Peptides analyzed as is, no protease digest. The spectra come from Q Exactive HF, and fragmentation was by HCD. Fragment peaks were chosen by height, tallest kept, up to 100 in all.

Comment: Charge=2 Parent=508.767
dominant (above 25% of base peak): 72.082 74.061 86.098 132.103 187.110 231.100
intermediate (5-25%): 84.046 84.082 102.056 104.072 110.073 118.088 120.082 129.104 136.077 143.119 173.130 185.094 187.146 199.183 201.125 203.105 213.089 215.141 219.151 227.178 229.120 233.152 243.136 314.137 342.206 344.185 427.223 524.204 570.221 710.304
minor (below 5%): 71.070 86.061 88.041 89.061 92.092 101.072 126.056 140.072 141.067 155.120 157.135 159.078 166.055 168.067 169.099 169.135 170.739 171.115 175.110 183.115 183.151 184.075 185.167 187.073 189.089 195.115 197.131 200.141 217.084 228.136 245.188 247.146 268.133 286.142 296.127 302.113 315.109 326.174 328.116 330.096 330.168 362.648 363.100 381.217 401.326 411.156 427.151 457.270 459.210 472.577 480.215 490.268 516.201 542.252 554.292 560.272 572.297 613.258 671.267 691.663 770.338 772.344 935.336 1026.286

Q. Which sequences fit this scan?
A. TEILDPDTL - 99%

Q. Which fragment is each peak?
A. imm(L/I) (86.098) | y1 (132.103) | b2 (231.100) | a1 (74.061) | a2 (203.105) | internal IL-CO (199.183) | y2 (233.152) | b3 (344.185) | b2-H2O (213.089) | y4-H2O (427.223) | internal ILD (342.206) | y2-H2O (215.141) | internal PDT (314.137) | imm(E) (102.056) | imm(E-H2O) (84.046) | internal IL (227.178) | internal EI (243.136) | internal LD (229.120) | internal LD-CO (201.125) | imm(D) (88.041) | b5 (572.297) | internal DT (217.084) | y5-H2O (542.252) | b3-H2O (326.174) | internal DPD (328.116) | internal DT-CO (189.089) | b4 (457.270) | internal PDT-H2O (296.127) | b5-H2O (554.292) | y3-H2O (330.168)

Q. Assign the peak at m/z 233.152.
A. m/z 233.152 corresponds to y2, i.e. the last 2 residues (TL), charge 1+.

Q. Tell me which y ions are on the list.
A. y1 and y2.

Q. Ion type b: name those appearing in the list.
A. b2, b3, b4 and b5.

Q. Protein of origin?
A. PHD finger protein 3 (PHF3, Q92576), residues 777 to 785.